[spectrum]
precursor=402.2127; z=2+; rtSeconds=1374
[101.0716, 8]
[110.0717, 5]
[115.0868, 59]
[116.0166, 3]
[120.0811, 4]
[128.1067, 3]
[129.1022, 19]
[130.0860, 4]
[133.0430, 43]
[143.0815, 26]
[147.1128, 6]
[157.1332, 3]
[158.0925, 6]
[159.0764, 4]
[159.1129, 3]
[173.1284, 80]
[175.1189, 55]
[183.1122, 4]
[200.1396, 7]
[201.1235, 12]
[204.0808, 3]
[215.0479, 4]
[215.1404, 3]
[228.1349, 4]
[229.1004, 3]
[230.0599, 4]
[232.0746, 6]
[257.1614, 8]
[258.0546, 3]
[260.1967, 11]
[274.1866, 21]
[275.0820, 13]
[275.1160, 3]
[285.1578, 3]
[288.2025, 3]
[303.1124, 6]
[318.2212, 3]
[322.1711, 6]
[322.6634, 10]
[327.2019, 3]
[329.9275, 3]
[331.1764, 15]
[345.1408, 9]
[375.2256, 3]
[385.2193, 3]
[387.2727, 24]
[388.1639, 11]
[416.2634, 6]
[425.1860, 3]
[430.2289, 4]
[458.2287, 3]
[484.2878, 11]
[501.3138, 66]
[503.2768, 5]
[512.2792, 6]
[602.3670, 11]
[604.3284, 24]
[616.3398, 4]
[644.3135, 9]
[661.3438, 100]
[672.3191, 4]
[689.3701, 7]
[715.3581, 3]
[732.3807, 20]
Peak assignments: y1 +R (175.1189) | y2 +V (274.1866) | y3 +L (387.2727) | y4 +N (501.3138) | y5 +C[Carbamidomethyl] (661.3438) | y5++ (331.1764) | y6 +A (732.3807) | b2 +AA (143.0815) | b3 +C[Carbamidomethyl] (303.1124) | y1-NH3 (158.0925) | y2-NH3 (257.1614) | y4-NH3 (484.2878) | y5-NH3 (644.3135) | y5-NH3++ (322.6634) | y6-NH3 (715.3581) | a2 (115.0868) | a3 (275.1160) | int(NL-CO) (200.1396) | int(AC[Carbamidomethyl]-CO) (204.0808) | int(NL) (228.1349) | int(AC[Carbamidomethyl]) (232.0746) | int(C[Carbamidomethyl]N) (275.0820) | int(NLV) (327.2019) | int(C[Carbamidomethyl]NL) (388.1639) | Imm-C(cam) (133.0430)
Proposed peptides:
#1 AAC[Carbamidomethyl]NLVR [very high]
Modifications: carbamidomethylation on C3; Chemical formula: C32H58N12O10S; Theoretical neutral mass: 802.4120 Da; Precursor mass error: -1.4 ppm; Matched intensity: 64%; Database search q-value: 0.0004; Protein's organism: Rattus norvegicus; Neutral mass: 802.411 Da; Residues the ladder does not order: none

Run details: The study's record names Mus musculus and Rattus norvegicus. The peptides come from proteins digested with trypsin.